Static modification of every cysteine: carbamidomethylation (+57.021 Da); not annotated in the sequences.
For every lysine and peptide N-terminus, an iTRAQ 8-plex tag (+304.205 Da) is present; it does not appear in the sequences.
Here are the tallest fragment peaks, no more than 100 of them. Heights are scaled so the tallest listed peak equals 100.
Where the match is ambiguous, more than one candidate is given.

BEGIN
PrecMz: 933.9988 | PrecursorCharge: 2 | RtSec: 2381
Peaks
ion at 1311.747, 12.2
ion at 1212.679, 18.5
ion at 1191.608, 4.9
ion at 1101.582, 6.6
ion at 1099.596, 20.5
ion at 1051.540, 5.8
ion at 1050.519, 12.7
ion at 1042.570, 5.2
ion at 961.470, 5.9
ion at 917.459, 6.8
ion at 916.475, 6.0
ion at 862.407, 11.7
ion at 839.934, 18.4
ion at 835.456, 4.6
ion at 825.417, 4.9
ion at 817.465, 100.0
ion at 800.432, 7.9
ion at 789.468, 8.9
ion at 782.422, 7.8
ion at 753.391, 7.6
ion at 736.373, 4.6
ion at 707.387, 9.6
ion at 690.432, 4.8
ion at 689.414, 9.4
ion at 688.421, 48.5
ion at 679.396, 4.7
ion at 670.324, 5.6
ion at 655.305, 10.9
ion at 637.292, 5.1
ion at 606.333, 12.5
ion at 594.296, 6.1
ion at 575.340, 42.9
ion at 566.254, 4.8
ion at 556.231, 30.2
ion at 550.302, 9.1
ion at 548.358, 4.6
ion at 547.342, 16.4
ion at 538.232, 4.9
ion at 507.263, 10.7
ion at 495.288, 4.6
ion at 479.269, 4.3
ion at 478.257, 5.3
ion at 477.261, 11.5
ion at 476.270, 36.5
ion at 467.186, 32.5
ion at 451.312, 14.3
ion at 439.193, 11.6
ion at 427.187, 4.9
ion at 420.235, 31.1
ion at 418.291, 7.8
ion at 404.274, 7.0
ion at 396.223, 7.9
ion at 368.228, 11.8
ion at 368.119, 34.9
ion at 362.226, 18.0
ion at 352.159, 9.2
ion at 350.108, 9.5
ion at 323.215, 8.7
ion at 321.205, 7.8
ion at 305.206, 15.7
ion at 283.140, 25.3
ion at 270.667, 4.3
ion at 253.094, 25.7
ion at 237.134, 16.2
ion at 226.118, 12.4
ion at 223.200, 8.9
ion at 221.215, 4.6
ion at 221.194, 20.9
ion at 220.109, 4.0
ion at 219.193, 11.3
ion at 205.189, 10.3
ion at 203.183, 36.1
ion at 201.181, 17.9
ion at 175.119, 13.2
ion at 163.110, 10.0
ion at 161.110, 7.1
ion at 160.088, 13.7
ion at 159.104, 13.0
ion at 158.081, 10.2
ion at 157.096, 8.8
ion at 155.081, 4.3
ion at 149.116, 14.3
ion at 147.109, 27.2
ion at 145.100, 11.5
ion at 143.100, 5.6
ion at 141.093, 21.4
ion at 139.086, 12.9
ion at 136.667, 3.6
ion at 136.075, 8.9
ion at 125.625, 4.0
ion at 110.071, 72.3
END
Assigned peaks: imm(H) at 110.071, internal PQG at 283.140, internal VHD at 352.159, b1 at 362.226, internal HDD at 368.119, internal PQGI at 396.223, internal VHDD at 467.186, b2 at 476.270, internal PQGIV at 495.288, y5-H2O at 538.232, a3 at 547.342, y5 at 556.231, b3 at 575.340, y6-H2O at 637.292, y6 at 655.305, b4 at 688.421, y14 2+ at 753.391, b12 2+ at 782.422, a5 at 789.468, b5-NH3 at 800.432, b5 at 817.465, y8 at 825.417, b13 2+ at 839.934, b7 at 1042.570, y10 at 1050.519, b8 at 1099.596, b9 at 1212.679, b10 at 1311.747
Best candidate: GNVLEPQGIVHDDVA (confidence 0.99)
Modified residues: only the fixed ones; Elemental formula: C74[13C]7H131N22[15N]O27; Precursor error: +2.2 ppm; Matched intensity: 49%; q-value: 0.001; Protein: Uncharacterized protein (C7M84_007383, A0A3R7QPS5); Residues: 321-335; Species: Penaeus vannamei; Observed mass: 1865.983 Da; Residues the ladder does not order: P6-Q7, H11-D12, V14-A15

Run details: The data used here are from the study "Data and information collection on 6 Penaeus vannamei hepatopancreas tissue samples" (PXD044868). Organism(s): Penaeus vannamei. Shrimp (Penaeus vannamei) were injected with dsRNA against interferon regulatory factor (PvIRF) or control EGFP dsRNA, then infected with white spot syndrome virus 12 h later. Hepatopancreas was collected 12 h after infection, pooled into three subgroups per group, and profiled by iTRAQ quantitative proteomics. Sample conditions: material: hepatopancreas; treatment: white spot syndrome virus infection; time: 12 h post infection. The protein sample was treated with trypsin for digestion. Source instrument: Q Exactive HF.